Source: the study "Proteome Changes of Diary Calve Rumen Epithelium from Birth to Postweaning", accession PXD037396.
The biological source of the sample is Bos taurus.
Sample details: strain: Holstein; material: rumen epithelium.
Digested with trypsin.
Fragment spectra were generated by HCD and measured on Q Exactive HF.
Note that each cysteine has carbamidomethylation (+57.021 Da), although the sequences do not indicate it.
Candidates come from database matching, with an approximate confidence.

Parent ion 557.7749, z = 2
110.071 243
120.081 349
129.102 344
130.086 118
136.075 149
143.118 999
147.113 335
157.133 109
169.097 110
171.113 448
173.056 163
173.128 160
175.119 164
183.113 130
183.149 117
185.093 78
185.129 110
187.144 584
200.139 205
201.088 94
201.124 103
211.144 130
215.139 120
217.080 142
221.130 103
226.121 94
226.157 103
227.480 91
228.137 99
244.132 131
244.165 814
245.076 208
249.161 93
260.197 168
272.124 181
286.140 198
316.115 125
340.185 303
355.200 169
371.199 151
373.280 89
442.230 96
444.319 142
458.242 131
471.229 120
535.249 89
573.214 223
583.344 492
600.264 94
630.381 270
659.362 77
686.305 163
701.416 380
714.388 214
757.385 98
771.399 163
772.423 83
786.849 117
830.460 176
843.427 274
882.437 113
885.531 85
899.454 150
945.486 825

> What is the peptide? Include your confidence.
DGVEMPLEPK
Chance of being right: 99%

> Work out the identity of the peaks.
y1 147.113
y2 244.165
y5 583.344
y6 714.388
y7 843.427
b2 173.056
b3 272.124
y1-H2O 129.102
y1-NH3 130.086
y3-H2O 355.200
internal-PLE 340.185
internal-EMPL 471.229
Another precursor seems to contribute: AVDEAADALLK/2 at m/z 558.30, with b2 171.113, y2 260.197, b3 286.140, y3 373.280, y4 444.319, y6 630.381, y7 701.416, y8 830.460, y9 945.486